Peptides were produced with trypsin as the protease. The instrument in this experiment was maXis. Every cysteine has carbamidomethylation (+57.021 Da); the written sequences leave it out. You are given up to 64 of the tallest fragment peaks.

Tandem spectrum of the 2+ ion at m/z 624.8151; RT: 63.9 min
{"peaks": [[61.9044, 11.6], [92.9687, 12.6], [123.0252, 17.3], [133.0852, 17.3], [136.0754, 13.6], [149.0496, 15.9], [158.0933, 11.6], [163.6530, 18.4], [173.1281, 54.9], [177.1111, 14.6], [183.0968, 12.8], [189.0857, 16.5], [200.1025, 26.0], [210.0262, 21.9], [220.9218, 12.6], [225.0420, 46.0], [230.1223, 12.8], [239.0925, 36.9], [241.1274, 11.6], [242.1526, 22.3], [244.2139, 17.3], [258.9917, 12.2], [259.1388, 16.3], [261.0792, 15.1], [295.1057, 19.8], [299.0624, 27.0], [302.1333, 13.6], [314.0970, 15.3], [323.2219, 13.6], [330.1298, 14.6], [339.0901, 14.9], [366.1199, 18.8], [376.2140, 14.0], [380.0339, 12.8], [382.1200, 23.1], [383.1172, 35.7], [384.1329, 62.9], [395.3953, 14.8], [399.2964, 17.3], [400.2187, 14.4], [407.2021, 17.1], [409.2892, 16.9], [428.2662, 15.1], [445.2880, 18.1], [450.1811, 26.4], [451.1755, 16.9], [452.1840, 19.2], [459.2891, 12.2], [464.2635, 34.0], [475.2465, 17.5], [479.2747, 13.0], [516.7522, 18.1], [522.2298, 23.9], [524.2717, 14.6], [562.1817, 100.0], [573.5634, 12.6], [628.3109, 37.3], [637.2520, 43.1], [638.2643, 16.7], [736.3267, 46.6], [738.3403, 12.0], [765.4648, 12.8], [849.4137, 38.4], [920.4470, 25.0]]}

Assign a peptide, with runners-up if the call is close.
1. SLQALVDDMTR: 99%

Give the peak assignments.
ion	m/z
y3	407.2021
y4	522.2298
y5	637.2520
y6	736.3267
y7	849.4137
y8	920.4470
b4	400.2187
y1-17	158.0933
y2-17	259.1388
a2	173.1281
internal-VDD	330.1298

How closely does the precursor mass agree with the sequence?
Error -1.9 ppm vs. calculated m/z 624.8163.

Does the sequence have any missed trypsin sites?
Zero missed sites.